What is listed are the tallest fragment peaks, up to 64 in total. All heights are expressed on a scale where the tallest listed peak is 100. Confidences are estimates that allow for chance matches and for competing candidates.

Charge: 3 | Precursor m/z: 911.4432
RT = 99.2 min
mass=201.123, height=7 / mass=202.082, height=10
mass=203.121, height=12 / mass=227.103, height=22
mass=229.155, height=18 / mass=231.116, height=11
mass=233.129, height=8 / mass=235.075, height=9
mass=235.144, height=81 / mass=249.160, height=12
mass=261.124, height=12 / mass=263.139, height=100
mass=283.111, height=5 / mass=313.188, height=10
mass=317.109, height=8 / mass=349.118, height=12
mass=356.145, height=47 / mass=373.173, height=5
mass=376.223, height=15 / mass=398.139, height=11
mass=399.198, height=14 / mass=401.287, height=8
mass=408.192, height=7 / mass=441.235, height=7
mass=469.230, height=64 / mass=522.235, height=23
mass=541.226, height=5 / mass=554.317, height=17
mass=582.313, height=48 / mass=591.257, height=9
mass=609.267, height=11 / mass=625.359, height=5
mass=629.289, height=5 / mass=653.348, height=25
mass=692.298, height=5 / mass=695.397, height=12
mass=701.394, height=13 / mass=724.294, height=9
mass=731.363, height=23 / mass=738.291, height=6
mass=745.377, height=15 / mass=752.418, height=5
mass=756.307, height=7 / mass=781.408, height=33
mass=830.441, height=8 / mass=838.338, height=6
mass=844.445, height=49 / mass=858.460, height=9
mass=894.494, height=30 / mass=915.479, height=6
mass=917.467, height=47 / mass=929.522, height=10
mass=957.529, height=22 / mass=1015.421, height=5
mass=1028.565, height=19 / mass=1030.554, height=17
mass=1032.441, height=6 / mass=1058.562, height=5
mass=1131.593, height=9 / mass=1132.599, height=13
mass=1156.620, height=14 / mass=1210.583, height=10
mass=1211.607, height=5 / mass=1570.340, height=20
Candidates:
1. VYLPEELLAQLSNDPYFNSM[Oxidation]YLP (more likely than not)
2. VYLPEELLAQLSNDP[Oxidation]YFNSMYLP (less likely)
From protein: Uncharacterized protein (A0A5K4FBY5)
Neutral mass: 2731.308 Da
Assignments (top candidate): 229.16 y2 | 235.14 a2 | 263.14 b2 | 313.19 internal LAQ | 317.11 internal SND | 349.12 internal NSM[Oxidation] | 356.15 internal PEE | 376.22 b3 | 398.14 internal SM[Oxidation]Y | 408.19 internal PYF | 469.23 internal LPEE | 522.24 internal PYFN | 582.31 internal PEELL | 609.27 internal PYFNS | 653.35 internal PEELLA | 731.36 b6 | 756.31 internal PYFNSM[Oxidation] | 844.45 b7 | 957.53 b8 | 1028.57 b9 | 1032.44 y8-H2O | 1156.62 b10

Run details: The origin of the sample is Schistosoma mansoni. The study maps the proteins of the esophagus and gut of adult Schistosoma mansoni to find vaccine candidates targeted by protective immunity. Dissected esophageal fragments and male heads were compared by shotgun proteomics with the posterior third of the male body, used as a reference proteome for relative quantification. Conditions of this sample: material: esophageal fragment; time: adult, 45 days after mouse infection. Proteolysis: trypsin.